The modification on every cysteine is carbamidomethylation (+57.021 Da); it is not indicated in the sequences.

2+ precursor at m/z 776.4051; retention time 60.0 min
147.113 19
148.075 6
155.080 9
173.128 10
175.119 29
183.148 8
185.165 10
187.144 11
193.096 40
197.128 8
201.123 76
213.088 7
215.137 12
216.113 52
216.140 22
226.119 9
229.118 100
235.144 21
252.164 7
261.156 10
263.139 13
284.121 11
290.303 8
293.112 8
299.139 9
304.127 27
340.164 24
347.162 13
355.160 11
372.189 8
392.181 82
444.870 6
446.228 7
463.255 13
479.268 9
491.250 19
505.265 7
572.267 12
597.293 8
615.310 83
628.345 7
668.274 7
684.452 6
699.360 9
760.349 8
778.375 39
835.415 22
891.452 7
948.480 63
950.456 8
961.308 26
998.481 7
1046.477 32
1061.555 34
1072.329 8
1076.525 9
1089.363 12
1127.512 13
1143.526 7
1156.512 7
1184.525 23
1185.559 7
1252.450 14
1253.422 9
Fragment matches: 229.118 [b_2] | 615.310 [y_5] | 392.181 [b_3] | 201.123 [a_2] | 948.480 [y_8] | 778.375 [y_6] | 1061.555 [y_9] | 235.144 [YV-CO internal] | 491.250 [b_4] | 147.113 [y_1] | 263.139 [YV internal] | 463.255 [a_4] | 355.160 [PQE internal] | 261.156 [y_2] | 226.119 [PQ internal] | 293.112 [EY internal] | 597.293 [y_5-H2O] | 372.189 [y_3-H2O] | 446.228 [y_7^2] | 505.265 [EYVI internal] | 891.452 [y_7]
Best candidate: VEYVIGLYPQENK
Estimated confidence: 99%
Share of listed intensity explained: 52%
Bond coverage: 9 of 12
From protein: Coagulation factor XIII A chain (F13A1, P12260)
Species: Bos taurus

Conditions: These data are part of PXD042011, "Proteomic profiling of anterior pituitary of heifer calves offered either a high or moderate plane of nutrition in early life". Biological source: Bos taurus. The sample: material: anterior pituitary; time: 21 weeks of age. enzyme=trypsin. Spectra were recorded on Q Exactive HF using HCD fragmentation.